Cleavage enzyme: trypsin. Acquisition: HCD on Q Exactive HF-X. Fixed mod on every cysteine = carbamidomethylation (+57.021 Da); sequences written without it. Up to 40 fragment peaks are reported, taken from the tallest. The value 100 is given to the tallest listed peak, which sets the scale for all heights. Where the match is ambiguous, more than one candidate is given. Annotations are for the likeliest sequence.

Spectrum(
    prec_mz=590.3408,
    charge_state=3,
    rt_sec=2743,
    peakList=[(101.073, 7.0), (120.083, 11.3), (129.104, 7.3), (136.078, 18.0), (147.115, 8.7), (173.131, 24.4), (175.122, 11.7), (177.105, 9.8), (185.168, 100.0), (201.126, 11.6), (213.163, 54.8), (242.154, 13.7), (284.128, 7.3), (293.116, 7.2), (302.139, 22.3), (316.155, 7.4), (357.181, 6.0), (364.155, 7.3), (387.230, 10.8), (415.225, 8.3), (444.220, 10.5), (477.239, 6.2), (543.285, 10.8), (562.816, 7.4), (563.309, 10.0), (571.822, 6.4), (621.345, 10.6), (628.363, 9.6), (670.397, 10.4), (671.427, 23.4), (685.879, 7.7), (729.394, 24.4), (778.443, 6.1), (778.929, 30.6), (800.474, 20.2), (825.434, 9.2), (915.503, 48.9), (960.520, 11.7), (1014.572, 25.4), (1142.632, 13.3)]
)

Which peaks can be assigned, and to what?
101.073: Q immonium, 175.122: y1, 185.168: a2, 213.163: b2, 242.154: int(IQ), 284.128: int(EGP), 302.139: int(VSD), 316.155: int(SDI), 357.181: int(DIQ), 415.225: int(VSDI), 562.816: y10-H2O^2+, 563.309: y10-NH3^2+, 571.822: y10^2+, 628.363: y11^2+, 671.427: y6, 685.879: y12^2+, 729.394: y13^2+, 778.929: y14^2+, 800.474: y7, 915.503: y8, 1014.572: y9, 1142.632: y10

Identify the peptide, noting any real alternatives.
- LVVSDIQVN(+0.98)EGPTLKR | confident

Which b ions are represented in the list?
b2.

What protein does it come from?
Large ribosomal subunit protein uL22 (rplV, A0A1D2LCI4, Brochothrix thermosphacta), residues 73 to 88.

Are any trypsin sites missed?
1 altogether: after K15.

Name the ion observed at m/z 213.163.
Ion b2 is the peak at m/z 213.163: the first 2 residues (LV), charge 1+.